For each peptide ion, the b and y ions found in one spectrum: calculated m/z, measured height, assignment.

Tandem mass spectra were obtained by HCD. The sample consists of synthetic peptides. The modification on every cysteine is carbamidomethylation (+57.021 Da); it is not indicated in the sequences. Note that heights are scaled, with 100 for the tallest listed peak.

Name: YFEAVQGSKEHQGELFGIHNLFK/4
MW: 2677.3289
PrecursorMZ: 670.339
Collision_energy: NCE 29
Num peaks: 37
147.1128 27 y1
294.1812 15 y2
311.1390 64 b2
329.6872 12 y5^2
407.2653 3 y3
414.7400 9 y7^2
440.1816 24 b3
488.2742 12 y8^2
511.2187 24 b4
521.3082 15 y4
544.8162 6 y9^2
610.2871 9 b5
637.8482 9 y11^2
647.6708 24 y17^3
658.3671 21 y5
690.3569 30 y18^3
701.8775 6 y12^2
723.3798 33 y19^3
747.0588 42 y20^3
758.0309 6 b20^3
790.0730 100 y21^3
795.7256 6 b21^3
795.8628 6 b14^2
828.4727 39 y7
834.9283 9 y14^2
839.0958 39 y22^3
844.7484 9 b22^3
898.9758 9 y15^2
942.4918 9 y16^2
954.4498 6 b17^2
971.0025 33 y17^2
975.5411 21 y8
1035.0317 12 y18^2
1084.5660 6 y19^2
1088.6251 9 y9
1120.0846 6 y20^2
1274.6892 6 y11

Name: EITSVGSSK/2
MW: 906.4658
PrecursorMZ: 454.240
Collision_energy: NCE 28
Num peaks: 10
147.1128 19 y1
234.1448 11 y2
243.1339 10 b2
321.1768 9 y3
333.1768 13 y7^2
378.1983 64 y4
477.2667 38 y5
564.2988 48 y6
665.3464 100 y7
778.4305 2 y8

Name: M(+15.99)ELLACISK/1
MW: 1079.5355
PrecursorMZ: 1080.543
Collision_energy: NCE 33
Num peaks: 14
147.1128 3 y1
234.1448 22 y2
277.0853 46 b2
347.2289 16 y3
390.1693 100 b3
503.2534 37 b4
507.2596 79 y4
574.2905 26 b5
578.2966 67 y5
691.3807 34 y6
734.3212 19 b6
804.4648 25 y7
847.4052 5 b7
933.5074 7 y8